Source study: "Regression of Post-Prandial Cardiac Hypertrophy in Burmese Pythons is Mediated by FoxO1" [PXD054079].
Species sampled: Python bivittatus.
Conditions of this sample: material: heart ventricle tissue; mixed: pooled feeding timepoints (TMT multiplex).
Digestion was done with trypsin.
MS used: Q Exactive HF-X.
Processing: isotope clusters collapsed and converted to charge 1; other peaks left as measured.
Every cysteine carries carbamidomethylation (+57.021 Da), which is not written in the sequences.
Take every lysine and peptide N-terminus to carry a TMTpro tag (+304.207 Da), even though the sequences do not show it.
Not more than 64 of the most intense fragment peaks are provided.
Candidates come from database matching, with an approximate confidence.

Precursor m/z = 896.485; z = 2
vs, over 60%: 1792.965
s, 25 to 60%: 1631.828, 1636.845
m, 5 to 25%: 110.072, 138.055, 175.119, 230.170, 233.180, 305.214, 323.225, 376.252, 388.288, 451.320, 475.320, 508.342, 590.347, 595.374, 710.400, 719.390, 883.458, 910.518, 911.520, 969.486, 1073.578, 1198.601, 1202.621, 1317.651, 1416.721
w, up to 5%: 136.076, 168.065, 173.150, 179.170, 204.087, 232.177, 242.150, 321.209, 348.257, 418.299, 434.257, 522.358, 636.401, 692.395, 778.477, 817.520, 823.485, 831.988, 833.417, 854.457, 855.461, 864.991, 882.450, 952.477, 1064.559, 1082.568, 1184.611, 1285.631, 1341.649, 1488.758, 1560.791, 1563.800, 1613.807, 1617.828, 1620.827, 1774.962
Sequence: AVDEYSLN(+0.98)SGK (99%)
Modifications: deamidation on N8 | Molecular formula: C66[13C]14H128N14[15N]4O27 | Matched intensity: 37% | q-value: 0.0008 | Protein: hexokinase (HK1, A0A9F2KVR1) | Position in protein: 728-738 | Precursor neutral mass: 1790.955 Da | Order not fixed by the main ion series: none
What each peak is:
595.374 y3
590.347 b3
376.252 b1
451.320 y1
305.214 cleaved tag
719.390 b4
475.320 b2
710.400 y4
969.486 b6
1202.621 y8
1073.578 y7
508.342 y2
1317.651 y9
1416.721 y10
910.518 y6
823.485 y5
882.450 b5
348.257 a1
1184.611 y8-H2O
1082.568 b7
1064.559 b7-H2O
1341.649 b10
854.457 a5
136.076 imm. Y
692.395 y4-H2O